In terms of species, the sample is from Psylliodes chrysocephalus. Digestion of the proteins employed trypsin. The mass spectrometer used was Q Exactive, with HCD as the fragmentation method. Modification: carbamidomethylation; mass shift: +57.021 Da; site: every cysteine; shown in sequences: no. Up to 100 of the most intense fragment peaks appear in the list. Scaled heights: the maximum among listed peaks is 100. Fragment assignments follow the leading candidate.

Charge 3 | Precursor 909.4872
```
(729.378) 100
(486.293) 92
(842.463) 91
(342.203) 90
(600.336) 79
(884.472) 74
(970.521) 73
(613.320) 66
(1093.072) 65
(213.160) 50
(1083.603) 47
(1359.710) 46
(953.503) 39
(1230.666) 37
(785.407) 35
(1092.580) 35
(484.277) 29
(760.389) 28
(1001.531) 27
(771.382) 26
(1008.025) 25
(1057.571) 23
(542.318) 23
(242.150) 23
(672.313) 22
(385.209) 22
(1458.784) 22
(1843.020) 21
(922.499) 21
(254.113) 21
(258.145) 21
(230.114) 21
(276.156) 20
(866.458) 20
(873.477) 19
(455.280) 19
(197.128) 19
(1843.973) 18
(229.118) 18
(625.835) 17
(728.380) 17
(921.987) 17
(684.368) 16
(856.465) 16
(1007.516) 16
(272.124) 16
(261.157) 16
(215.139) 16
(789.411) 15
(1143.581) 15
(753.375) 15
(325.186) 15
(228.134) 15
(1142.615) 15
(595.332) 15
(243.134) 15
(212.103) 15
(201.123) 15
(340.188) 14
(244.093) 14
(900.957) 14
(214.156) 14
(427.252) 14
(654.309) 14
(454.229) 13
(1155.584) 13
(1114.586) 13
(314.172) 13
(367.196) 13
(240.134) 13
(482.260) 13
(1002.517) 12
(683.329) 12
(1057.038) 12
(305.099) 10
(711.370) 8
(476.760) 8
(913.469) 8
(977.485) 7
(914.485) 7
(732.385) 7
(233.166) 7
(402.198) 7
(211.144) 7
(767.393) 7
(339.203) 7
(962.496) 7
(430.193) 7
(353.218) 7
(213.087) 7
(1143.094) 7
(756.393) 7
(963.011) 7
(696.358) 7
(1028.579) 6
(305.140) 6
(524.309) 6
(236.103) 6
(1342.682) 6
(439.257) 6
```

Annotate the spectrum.
| m/z | ion |
|---|---|
| 197.13 | int. VP |
| 201.12 | int. IS |
| 211.14 | int. PL |
| 212.10 | int. NP |
| 213.16 | b2 |
| 214.16 | int. LQ-CO |
| 215.14 | int. IE-CO |
| 229.12 | int. VE |
| 233.17 | int. FL-CO |
| 242.15 | int. LQ |
| 243.13 | int. IE |
| 244.09 | int. EN |
| 258.15 | y2-H2O |
| 261.16 | int. FL |
| 272.12 | int. N(+0.98)GV |
| 276.16 | y2 |
| 325.19 | int. NPL |
| 340.19 | int. PLE |
| 342.20 | b3 |
| 385.21 | int. PSSL |
| 454.23 | int. IENP |
| 476.76 | y8-H2O++ |
| 484.28 | int. LQIE |
| 486.29 | y4 |
| 524.31 | b5-H2O |
| 542.32 | b5 |
| 600.34 | y5 |
| 613.32 | int. PSSLVE |
| 728.38 | b7 |
| 729.38 | y6 |
| 767.39 | b8-H2O |
| 785.41 | b8 |
| 842.46 | y7 |
| 866.46 | b9-H2O |
| 873.48 | y15++ |
| 884.47 | b9 |
| 921.99 | y16++ |
| 953.50 | y8-NH3 |
| 963.01 | y17-NH3++ |
| 970.52 | y8 |
| 1083.60 | y9 |
| 1093.07 | y20++ |
| 1155.58 | b12 |
| 1230.67 | y10 |
| 1342.68 | y11-NH3 |
| 1359.71 | y11 |
| 1458.78 | y12 |

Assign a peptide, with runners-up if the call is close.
{"VIEISAN(+0.98)GVPSSLVEFLQIENPLEK": "high"}